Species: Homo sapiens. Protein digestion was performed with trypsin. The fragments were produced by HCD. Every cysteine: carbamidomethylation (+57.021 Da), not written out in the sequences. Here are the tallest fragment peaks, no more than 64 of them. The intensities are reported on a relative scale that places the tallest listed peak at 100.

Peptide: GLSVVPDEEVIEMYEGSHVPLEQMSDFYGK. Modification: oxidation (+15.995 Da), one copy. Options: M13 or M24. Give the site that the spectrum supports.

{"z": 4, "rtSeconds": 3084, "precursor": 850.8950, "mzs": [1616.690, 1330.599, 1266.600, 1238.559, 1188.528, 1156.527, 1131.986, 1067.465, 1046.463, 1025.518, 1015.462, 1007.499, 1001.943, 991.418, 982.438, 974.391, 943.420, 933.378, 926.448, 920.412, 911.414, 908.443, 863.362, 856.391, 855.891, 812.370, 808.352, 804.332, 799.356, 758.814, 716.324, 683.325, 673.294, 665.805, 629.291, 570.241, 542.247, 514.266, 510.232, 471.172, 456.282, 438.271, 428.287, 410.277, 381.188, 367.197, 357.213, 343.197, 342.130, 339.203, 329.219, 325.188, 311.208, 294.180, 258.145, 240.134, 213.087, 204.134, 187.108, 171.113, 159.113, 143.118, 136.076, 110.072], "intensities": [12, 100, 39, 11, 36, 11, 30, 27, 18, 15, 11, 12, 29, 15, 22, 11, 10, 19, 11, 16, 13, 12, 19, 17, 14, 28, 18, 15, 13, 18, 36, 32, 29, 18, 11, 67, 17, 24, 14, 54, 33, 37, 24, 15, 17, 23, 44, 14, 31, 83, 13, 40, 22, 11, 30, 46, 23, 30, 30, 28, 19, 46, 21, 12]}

The modification resides on M24; written in full, GLSVVPDEEVIEMYEGSHVPLEQM[+15.9949]SDFYGK. Compatible with y7+ at 863.362, y17++ at 1001.943 and y11+ at 1330.599: M24. Not compatible: M13.

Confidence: secure, 99%
Interpreted peaks: 110.072 = imm(H), 136.076 = imm(Y), 143.118 = a2+, 171.113 = b2+, 187.108 = y2-NH3+, 204.134 = y2+, 213.087 = int. PD, 240.134 = b3-H2O+, 258.145 = b3+, 329.219 = a4+, 339.203 = b4-H2O+, 342.130 = int. PDE, 357.213 = b4+, 367.197 = y3+, 381.188 = int. GSHV, 428.287 = a5+, 438.271 = b5-H2O+, 456.282 = b5+, 471.172 = int. PDEE, 514.266 = y4+, 570.241 = int. PDEEV, 629.291 = y5+, 665.805 = y11++, 683.325 = int. PDEEVI, 716.324 = y6+, 799.356 = y7-CH4SO+, 855.891 = y15++, 856.391 = y15++ isotope, 863.362 = y7+, 908.443 = b9-H2O+, 911.414 = y16-H2O++, 920.412 = y16++, 926.448 = b9+, 974.391 = y8-NH3+, 982.438 = y25+++, 991.418 = y8+, 1001.943 = y17++, 1007.499 = b10-H2O+, 1015.462 = y26+++, 1025.518 = b10+, 1067.465 = y18++, 1131.986 = y19++, 1156.527 = y20-CH4SO++, 1188.528 = y20++, 1266.600 = y11-CH4SO+, 1330.599 = y11+